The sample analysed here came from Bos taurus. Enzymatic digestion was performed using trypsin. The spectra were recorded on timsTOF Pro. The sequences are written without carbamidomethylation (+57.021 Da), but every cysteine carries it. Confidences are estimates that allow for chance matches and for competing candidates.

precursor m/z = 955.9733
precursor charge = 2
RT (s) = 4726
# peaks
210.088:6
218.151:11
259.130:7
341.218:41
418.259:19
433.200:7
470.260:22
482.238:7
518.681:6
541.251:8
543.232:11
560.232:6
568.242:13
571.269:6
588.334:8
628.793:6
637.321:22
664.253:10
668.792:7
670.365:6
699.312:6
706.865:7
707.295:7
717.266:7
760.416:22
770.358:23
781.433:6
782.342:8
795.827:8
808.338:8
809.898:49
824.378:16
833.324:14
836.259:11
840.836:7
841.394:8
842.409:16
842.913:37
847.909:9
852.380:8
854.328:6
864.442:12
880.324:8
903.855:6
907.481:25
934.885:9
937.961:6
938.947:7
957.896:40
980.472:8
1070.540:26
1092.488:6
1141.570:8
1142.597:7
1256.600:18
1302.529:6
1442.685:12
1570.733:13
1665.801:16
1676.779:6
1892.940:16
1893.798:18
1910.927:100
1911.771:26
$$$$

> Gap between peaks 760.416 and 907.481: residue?
The spacing comes out at 147.065. That corresponds to phenylalanine (F), residue mass 147.068.

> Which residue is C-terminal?
Lysine, symbol K.

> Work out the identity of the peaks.
218.151 y(2), 418.259 y(4), 760.416 y(7), 907.481 y(8), 1070.540 y(9), 1141.570 y(10), 1256.600 y(11), 1570.733 y(14), 842.409 y(15) 2+, 341.218 b(3), 470.260 b(4), 770.358 b(7), 841.394 b(8), 1665.801 y(15)-H2O, 637.321 b(6)-H2O, 824.378 b(8)-NH3, 1676.779 b(15)-NH3, 1910.927 prec

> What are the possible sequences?
NLLEGQDAYFNDLSLAK (confident)

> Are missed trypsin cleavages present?
None.